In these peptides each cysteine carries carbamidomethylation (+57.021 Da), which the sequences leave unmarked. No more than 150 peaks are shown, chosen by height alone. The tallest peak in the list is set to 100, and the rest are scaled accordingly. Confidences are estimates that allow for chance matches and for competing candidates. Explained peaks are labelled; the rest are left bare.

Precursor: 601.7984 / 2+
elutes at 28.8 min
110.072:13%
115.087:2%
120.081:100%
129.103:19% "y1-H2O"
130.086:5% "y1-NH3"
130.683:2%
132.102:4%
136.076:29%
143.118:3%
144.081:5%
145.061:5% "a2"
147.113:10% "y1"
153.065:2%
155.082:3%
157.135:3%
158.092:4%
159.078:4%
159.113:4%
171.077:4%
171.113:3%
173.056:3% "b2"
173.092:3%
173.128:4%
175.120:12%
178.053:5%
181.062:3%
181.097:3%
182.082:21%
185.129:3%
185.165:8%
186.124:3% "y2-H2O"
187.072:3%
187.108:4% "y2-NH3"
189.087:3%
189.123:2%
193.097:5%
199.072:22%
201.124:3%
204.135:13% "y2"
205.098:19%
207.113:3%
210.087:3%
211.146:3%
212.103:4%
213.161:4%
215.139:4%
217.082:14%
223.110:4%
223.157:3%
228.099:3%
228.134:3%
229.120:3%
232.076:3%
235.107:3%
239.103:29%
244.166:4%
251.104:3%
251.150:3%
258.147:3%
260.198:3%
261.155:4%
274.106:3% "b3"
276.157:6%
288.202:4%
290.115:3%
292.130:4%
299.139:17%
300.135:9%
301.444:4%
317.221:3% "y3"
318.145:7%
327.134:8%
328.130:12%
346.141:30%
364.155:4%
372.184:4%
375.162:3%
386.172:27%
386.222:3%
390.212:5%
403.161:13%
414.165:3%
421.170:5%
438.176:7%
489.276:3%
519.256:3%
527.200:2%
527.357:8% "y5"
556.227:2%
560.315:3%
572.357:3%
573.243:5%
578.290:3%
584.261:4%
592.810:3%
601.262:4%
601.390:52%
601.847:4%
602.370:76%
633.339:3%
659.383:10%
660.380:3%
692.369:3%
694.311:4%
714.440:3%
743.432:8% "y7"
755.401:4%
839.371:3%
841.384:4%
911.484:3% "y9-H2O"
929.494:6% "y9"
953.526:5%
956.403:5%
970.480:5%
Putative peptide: DGTGETDPLIGK - fairly high
Molecular formula: C50H83N13O21
Calculated mass: 1201.5826 Da
Intensity explained: 10%
Backbone bonds with an ion: 7 of 11
Observed mass: 1201.582 Da

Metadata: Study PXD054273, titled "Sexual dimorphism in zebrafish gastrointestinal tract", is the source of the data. The material is from Danio rerio. Experimental condition: material: gastrointestinal tract. Enzyme: trypsin. Mass spectrometer: Q Exactive HF. Fragmentation method: HCD.